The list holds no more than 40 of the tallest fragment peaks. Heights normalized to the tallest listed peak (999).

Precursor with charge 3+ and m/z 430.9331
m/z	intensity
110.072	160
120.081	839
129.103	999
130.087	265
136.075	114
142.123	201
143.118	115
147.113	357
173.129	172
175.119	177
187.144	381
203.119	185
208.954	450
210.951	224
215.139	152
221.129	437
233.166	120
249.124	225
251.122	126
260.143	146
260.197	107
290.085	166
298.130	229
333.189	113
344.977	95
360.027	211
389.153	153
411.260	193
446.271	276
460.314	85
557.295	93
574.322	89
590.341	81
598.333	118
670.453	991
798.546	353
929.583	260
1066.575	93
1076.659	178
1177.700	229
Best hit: ITFMKPLSLLK, high
Mods: none; Formula: C62H107N13O14S; Intensity explained: 62%; Bond coverage: 9 of 10; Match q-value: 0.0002; Source protein: Uncharacterized protein (Tb11.01.0280, Q384J2); Position in protein: 678-688; Taxon: Trypanosoma brucei
Ion assignments:
m/z 147.113: y_1
m/z 260.197: y_2
m/z 187.144: y_3(2+)
m/z 460.314: y_4
m/z 670.453: y_6
m/z 798.546: y_7
m/z 929.583: y_8
m/z 1076.659: y_9
m/z 1177.700: y_10
m/z 215.139: b_2
m/z 129.103: y_1-18
m/z 130.087: y_1-17
m/z 221.129: TF-28 internal
m/z 249.124: TF internal
m/z 260.143: MK internal
m/z 411.260: PLSL internal
m/z 120.081: imm(F)

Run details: Taxon: Trypanosoma brucei. Enzyme used for proteolysis: trypsin. Tandem mass spectra were obtained on Q Exactive. Charge deconvolution was applied to those fragments whose charge was readable.